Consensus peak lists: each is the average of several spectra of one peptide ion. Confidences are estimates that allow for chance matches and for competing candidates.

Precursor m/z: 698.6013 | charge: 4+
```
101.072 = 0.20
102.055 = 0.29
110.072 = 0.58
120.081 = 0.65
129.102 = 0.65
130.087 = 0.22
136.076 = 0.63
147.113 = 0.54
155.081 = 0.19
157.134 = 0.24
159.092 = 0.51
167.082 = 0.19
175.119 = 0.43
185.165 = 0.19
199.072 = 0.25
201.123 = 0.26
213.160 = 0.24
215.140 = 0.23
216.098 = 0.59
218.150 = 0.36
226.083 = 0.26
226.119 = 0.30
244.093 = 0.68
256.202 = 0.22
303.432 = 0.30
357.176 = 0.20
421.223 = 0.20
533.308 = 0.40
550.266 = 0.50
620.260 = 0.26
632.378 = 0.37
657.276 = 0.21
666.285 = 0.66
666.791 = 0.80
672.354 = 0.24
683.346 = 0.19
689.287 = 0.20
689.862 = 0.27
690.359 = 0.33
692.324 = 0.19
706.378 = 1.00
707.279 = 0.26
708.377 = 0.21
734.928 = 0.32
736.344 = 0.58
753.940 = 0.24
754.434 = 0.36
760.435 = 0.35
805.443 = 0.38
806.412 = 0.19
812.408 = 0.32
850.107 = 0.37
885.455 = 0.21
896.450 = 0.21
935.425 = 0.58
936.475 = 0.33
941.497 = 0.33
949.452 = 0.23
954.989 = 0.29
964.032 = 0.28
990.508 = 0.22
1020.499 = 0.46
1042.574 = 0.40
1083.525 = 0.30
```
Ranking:
1) NELALHSKEELEQHLANVWEVM[+15.9949]R [90%]
Modifications: oxidation on M22
Monoisotopic mass: 2790.3759 Da
Intensity explained: 30%
Protein's organism: Escherichia coli
Explained peaks:
175.12 y1
421.22 y3
550.27 y4
736.34 y5
949.45 y7
1020.50 y8
812.41 y20^3
850.11 y21^3
244.09 b2
357.18 b3
672.35 y5-CH4SO
885.46 y7-CH4SO
226.08 b2-H2O
216.10 a2
101.07 immonium Q
102.06 immonium E
110.07 immonium H
159.09 immonium W

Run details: Organism of origin: Escherichia coli. Acquired with HCD fragmentation.